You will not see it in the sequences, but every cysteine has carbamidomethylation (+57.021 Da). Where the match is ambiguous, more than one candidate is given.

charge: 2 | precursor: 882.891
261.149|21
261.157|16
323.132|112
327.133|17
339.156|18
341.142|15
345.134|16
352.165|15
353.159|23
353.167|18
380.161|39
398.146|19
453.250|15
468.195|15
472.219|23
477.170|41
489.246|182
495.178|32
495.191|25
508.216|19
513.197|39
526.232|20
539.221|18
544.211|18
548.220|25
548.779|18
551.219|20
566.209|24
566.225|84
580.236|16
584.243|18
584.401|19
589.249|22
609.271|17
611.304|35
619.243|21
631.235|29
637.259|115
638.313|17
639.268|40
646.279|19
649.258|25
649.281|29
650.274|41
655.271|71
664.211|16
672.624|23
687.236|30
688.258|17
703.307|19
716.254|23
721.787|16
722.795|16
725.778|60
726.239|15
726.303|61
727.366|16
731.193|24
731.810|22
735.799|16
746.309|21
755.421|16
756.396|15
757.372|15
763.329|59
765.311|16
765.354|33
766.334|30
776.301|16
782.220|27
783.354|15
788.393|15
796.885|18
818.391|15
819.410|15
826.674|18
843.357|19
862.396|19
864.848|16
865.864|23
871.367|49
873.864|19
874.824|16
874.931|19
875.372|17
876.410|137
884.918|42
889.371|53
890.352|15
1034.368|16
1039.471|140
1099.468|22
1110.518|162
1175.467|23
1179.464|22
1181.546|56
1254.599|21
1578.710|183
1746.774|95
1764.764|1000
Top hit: EGPGGDAAAYINCPMNK, 99%
Molecular formula: C73H113N21O26S2
Matched intensity: 62%
Protein's organism: Caulobacter vibrioides
Measured neutral mass: 1763.767 Da
Residues the ladder does not order: E1-G2, P3-G4, G5-D6, P14-M15, N16-K17
Ions assigned: y2 261.157; b4-H2O 323.132; int PGGD 327.133; b4 341.142; b5-H2O 380.161; y4-NH3 472.219; y4 489.246; b6-H2O 495.178; b6 513.197; b7-H2O 566.225; b8-H2O 637.259; y5 649.281; b8 655.271; b9 726.303; y6-NH3 746.309; y6 763.329; b10-H2O 871.367; y7 876.410; b10 889.371; y8 1039.471; b12-NH3 1099.468; y9 1110.518; y10 1181.546; y15 1578.710; precursor 1764.764

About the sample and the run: The biological material was derived from Caulobacter vibrioides NA1000. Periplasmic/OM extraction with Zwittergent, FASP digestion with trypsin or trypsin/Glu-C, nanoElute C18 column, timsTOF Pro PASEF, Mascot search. Experimental condition: strain: NA1000; medium: PYE. Proteins were cut into peptides with trypsin. The spectra were recorded on timsTOF Pro.